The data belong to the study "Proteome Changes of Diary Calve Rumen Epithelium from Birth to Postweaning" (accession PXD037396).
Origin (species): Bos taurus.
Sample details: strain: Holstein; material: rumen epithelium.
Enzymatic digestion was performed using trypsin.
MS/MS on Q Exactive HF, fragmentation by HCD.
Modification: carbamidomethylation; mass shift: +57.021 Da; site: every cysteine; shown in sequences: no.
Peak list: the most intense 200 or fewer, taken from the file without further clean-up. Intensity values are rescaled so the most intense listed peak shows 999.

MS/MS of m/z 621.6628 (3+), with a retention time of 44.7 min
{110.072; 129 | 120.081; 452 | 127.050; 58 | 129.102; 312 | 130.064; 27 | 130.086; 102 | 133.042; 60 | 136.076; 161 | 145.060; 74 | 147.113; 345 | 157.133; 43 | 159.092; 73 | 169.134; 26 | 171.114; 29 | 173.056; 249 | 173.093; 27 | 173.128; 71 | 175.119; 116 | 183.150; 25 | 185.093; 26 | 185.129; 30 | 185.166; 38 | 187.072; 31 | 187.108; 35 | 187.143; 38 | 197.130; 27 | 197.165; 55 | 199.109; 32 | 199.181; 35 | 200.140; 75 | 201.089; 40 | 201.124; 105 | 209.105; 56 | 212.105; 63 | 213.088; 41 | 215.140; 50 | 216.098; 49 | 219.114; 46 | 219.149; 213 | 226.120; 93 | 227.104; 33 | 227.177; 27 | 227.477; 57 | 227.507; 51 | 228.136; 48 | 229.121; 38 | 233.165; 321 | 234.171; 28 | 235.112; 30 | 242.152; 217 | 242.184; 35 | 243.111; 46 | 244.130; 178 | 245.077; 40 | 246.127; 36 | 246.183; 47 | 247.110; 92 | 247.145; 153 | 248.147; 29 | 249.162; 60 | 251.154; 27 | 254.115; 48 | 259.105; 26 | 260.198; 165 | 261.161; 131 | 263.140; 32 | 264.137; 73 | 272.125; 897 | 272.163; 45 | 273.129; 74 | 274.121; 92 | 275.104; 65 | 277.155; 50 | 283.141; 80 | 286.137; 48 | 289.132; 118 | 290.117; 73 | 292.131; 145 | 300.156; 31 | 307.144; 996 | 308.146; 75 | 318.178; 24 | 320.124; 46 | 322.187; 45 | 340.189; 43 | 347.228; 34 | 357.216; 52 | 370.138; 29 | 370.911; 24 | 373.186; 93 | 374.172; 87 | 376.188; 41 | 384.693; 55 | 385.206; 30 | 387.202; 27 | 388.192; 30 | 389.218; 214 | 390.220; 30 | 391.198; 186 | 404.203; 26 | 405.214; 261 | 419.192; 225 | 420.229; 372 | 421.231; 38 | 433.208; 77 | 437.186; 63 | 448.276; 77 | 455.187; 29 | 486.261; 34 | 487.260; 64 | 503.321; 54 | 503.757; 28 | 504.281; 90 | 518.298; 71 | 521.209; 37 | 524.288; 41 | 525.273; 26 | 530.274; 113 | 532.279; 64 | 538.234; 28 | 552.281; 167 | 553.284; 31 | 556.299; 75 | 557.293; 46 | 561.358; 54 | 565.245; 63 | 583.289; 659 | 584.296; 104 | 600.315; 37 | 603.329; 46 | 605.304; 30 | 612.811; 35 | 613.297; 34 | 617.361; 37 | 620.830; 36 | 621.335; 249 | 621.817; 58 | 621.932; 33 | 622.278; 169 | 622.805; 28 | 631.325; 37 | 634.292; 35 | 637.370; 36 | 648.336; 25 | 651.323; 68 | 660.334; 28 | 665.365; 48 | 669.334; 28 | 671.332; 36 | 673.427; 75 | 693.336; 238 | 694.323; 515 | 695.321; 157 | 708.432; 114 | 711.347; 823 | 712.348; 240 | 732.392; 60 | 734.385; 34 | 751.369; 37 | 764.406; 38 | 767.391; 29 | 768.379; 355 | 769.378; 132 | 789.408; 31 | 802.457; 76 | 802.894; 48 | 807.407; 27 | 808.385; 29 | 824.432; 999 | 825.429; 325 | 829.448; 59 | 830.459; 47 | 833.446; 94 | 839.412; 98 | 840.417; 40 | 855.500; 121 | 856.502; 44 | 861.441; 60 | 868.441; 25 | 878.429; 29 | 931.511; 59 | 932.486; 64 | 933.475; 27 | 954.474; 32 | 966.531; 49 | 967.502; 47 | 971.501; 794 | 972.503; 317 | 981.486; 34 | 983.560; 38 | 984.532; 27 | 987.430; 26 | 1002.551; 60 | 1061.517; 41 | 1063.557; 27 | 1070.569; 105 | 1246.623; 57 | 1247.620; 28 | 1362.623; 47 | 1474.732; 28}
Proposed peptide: KIFDIDEAEEGIKDLK
Confidence in the match: 90%
Other candidates: n/a
Elemental formula: C83H135N19O29
Calculated monoisotopic mass: 1861.9673 Da
Error: -0.4 ppm
Bonds covered: 12 of 15
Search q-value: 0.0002
Protein: Eukaryotic translation initiation factor 2 subunit 2 (EIF2S2, Q5E9D0)
Position in protein: 87-102
Species: Bos taurus
Precursor neutral mass: 1861.967 Da
Fragment assignments: immonium F at 120.081, y1 at 147.113, y1-H2O at 129.102, b4-NH3++ at 244.130, y2 at 260.198, y1-NH3 at 130.086, a7 at 833.446, b4 at 504.281, y7 at 802.457, y6 at 673.427, b8 at 932.486, b4-NH3 at 487.260, y9 at 1002.551, b6 at 732.392, b7 at 861.441, y8 at 931.511, y11 at 1246.623, y4 at 503.321, y3-H2O at 357.216, y14-NH3++ at 802.894, y10-H2O++ at 557.293, b9 at 1061.517, b5 at 617.361, b2 at 242.184, y13 at 1474.732, y11 13C at 1247.620, y9-H2O at 984.532